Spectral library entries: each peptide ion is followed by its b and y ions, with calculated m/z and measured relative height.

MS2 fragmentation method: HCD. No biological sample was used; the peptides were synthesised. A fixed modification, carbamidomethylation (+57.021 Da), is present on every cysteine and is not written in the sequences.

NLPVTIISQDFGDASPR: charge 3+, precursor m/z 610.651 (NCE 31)
602.289 -> 100 "y(6)"
864.385 -> 88 "y(8)"
1079.475 -> 69 "y(10)"
430.241 -> 58 "y(4)"
359.204 -> 43 "y(3)"
228.134 -> 37 "b(2)"
175.119 -> 34 "y(1)"
749.358 -> 33 "y(7)"
272.172 -> 26 "y(2)"
801.910 -> 22 "y(15)++"
545.268 -> 19 "y(5)"
1192.559 -> 19 "y(11)"
375.182 -> 18 "y(7)++"
992.443 -> 15 "y(9)"
525.303 -> 13 "b(5)"
325.187 -> 12 "b(3)"
1305.643 -> 11 "y(12)"
1406.691 -> 11 "y(13)"
424.255 -> 7 "b(4)"
751.471 -> 7 "b(7)"
638.387 -> 4 "b(6)"
1081.589 -> 1 "b(10)"

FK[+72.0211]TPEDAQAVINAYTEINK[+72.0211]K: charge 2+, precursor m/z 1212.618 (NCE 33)
449.239 -> 100 "b(3)"
348.192 -> 81 "b(2)"
461.272 -> 73 "y(3)"
1152.589 -> 66 "y(9)"
1265.674 -> 54 "y(10)"
347.229 -> 50 "y(2)"
967.509 -> 47 "y(7)"
804.446 -> 46 "y(6)"
1364.742 -> 44 "y(11)"
574.356 -> 42 "y(4)"
147.113 -> 39 "y(1)"
1038.547 -> 33 "y(8)"
703.398 -> 31 "y(5)"
1435.779 -> 27 "y(12)"
1850.881 -> 27 "b(16)"
1634.875 -> 22 "y(14)"

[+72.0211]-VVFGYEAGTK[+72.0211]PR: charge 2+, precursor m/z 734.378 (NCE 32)
271.165 -> 100 "b(2)"
1050.521 -> 87 "y(9)"
272.172 -> 75 "y(2)"
830.437 -> 67 "y(7)"
418.234 -> 62 "b(3)"
475.255 -> 47 "b(4)"
701.394 -> 47 "y(6)"
630.357 -> 46 "y(5)"
175.119 -> 46 "y(1)"
993.500 -> 39 "y(8)"
1197.590 -> 32 "y(10)"
172.097 -> 15 "b(1)"
573.336 -> 14 "y(4)"
1196.583 -> 6 "b(10)"
351.201 -> 4 "y(6)++"
1296.658 -> 2 "y(11)"

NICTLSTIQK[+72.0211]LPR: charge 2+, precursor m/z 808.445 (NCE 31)
1014.594 -> 100 "y(8)"
272.172 -> 89 "y(2)"
228.134 -> 61 "b(2)"
1127.678 -> 54 "y(9)"
175.119 -> 47 "y(1)"
927.562 -> 44 "y(7)"
826.515 -> 29 "y(6)"
713.430 -> 26 "y(5)"
1228.726 -> 21 "y(10)"
385.256 -> 19 "y(3)"
585.372 -> 12 "y(4)"

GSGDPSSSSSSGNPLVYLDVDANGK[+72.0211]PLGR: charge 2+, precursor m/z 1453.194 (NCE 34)
442.277 -> 100 "y(4)"
1489.765 -> 94 "y(13)"
884.495 -> 59 "y(8)"
1213.617 -> 50 "y(11)"
1798.970 -> 44 "y(16)"
1326.701 -> 41 "y(12)"
999.522 -> 37 "y(9)"
1098.590 -> 36 "y(10)"
699.415 -> 24 "y(6)"
1588.833 -> 23 "y(14)"
813.458 -> 20 "y(7)"
1107.418 -> 15 "b(13)"
232.140 -> 15 "y(2)"
675.258 -> 10 "b(8)"
175.119 -> 10 "y(1)"
642.393 -> 10 "y(5)"
501.194 -> 8 "b(6)"
762.290 -> 8 "b(9)"
588.226 -> 7 "b(7)"
1970.034 -> 6 "y(18)"
936.354 -> 5 "b(11)"
1416.624 -> 5 "b(16)"
1317.555 -> 5 "b(15)"
317.109 -> 5 "b(4)"
849.322 -> 5 "b(10)"
993.376 -> 5 "b(12)"
345.224 -> 4 "y(3)"
414.162 -> 3 "b(5)"

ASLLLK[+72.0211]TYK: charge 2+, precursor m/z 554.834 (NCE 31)
724.424 -> 100 "y(5)"
837.508 -> 63 "y(6)"
411.224 -> 51 "y(3)"
147.113 -> 48 "y(1)"
611.340 -> 44 "y(4)"
159.076 -> 41 "b(2)"
950.592 -> 31 "y(7)"
385.245 -> 17 "b(4)"
310.176 -> 15 "y(2)"
419.258 -> 13 "y(6)++"
1037.624 -> 7 "y(8)"
306.174 -> 3 "y(4)++"
475.800 -> 3 "y(7)++"
362.716 -> 3 "y(5)++"
498.329 -> 2 "b(5)"
698.445 -> 1 "b(6)"